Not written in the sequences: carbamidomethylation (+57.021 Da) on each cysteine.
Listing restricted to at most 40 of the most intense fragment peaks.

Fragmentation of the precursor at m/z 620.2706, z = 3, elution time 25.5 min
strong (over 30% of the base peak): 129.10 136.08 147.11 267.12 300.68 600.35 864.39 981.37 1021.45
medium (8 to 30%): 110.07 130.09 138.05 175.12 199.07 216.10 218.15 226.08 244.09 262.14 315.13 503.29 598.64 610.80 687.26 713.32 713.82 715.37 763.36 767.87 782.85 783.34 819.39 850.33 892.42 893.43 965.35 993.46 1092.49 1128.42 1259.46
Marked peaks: {"imm. Y": 136.08, "y1": 175.12, "internal NE-CO": 216.10, "internal NE-H2O": 226.08, "internal NE": 244.09, "a2": 267.12, "y5(2+)": 300.68, "y4": 503.29, "y5": 600.35, "y6": 715.37, "y13(2+)": 782.85, "y14(2+)": 864.39, "b8": 981.37, "y8": 993.46, "b10": 1259.46}
Hits:
  MYGRDNEDYDPQTVR: high, 99%
PTMs: none
Elemental formula: C77H115N23O29S
Protein: Ubiquitin carboxyl-terminal hydrolase 9X (Usp9x, P70398)

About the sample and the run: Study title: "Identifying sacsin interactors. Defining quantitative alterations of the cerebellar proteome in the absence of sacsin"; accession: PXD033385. Species listed for the study: Homo sapiens and Mus musculus. Sample details: strain: C57BL/6; material: cerebellum; genotype: wild type; extract: whole tissue lysate (8 M urea); method: Orbitrap Exploris 480. Digested with trypsin. Dissociation method: HCD.